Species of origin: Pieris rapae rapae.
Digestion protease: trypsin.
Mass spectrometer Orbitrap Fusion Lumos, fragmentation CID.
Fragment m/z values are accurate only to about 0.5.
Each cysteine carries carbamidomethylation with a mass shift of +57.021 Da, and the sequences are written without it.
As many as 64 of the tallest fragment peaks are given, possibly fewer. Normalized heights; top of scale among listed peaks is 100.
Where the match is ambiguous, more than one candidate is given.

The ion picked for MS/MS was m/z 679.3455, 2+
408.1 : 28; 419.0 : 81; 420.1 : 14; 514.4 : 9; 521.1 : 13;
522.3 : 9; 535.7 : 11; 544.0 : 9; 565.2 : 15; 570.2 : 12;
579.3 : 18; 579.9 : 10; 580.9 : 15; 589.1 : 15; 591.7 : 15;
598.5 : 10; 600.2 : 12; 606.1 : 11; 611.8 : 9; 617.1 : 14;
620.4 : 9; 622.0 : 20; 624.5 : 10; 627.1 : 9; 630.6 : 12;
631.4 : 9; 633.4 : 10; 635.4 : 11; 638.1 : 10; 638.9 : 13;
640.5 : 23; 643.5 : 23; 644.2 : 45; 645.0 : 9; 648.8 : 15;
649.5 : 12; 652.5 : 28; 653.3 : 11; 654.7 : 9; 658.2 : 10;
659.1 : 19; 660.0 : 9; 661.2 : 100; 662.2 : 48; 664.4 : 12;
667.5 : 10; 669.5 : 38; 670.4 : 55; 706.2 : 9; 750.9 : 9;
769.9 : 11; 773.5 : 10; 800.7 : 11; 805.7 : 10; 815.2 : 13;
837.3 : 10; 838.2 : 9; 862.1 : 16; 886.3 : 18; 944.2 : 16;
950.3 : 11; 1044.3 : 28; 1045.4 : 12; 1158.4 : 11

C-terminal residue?
K, that is, lysine.

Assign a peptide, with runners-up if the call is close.
SIITQYMICTK (0.99)

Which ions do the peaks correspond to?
{"prec-H2O^2": 670.4, "y8": 1044.3, "y3": 408.1, "y6": 815.2, "y4": 521.1, "y8 iso1": 1045.4, "b8": 950.3, "b7": 837.3, "b6": 706.2}

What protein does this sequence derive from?
Peptidase S1 domain-containing protein (PIBRA_LOCUS12789, A0A9P0TWU4, Pieris brassicae), residues 265 to 275 (shared; other genes: 2).

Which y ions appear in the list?
y3, y4, y6 and y8.